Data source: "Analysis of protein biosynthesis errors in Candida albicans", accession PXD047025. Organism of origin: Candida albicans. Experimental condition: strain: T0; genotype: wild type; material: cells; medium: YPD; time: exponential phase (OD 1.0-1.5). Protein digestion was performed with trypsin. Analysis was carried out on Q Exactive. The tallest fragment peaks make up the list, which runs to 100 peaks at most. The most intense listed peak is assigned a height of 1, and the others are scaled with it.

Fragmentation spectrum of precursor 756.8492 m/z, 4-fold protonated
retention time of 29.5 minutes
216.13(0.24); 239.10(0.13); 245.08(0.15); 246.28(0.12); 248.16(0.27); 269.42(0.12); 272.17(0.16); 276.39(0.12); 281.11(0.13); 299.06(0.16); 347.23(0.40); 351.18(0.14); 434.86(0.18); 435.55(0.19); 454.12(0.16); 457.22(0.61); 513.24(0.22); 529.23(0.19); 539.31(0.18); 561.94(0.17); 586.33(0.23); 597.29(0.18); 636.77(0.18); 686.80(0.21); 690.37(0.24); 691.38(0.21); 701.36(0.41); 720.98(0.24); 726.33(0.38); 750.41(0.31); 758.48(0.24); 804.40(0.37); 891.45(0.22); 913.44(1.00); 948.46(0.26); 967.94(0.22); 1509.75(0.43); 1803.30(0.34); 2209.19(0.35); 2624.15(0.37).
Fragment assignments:
  248.16 y2
  347.23 y3
  690.37 y6
  804.40 y7
  891.45 y8
  948.46 y9
  216.13 b2
Hits:
1. SKPNTTDEKDITGETTGGEDGSNDDIVTK: 90%
Chemical formula: C121H198N34O56 | Monoisotopic mass: 3023.3691 Da | Bonds covered: 7 of 28 | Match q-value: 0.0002 | Source protein: Translation machinery-associated protein 22 (CAALFM_C400770CA, Q59SK8) | Location: 66-94 | Species: Candida albicans | Neutral mass: 3023.368 Da